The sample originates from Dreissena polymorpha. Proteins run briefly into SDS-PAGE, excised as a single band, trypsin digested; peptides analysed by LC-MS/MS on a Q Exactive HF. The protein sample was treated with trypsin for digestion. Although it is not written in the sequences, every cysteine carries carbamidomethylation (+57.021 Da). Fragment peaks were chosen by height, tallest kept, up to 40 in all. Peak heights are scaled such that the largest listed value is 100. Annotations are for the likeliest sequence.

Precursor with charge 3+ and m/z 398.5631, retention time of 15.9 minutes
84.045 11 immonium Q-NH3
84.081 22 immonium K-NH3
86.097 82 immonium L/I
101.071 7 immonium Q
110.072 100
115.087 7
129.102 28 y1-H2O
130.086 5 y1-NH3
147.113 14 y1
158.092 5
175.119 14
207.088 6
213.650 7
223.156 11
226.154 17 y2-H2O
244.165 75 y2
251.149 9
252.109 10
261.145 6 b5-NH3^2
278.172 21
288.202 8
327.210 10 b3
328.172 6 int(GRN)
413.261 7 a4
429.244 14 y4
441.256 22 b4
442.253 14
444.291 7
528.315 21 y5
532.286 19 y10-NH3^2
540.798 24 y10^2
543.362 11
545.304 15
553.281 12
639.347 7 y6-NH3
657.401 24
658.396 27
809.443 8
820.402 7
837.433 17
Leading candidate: IGRNPQVGQPK
Certainty: confident
Chemical formula: C51H88N18O15
Mass error: -0.2 ppm
Matched intensity: 54%
Bonds covered: 7 of 10
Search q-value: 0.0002
Protein's organism: Dreissena polymorpha
Order not shown by the fragments: G2-R3, P5-Q6, G8-Q9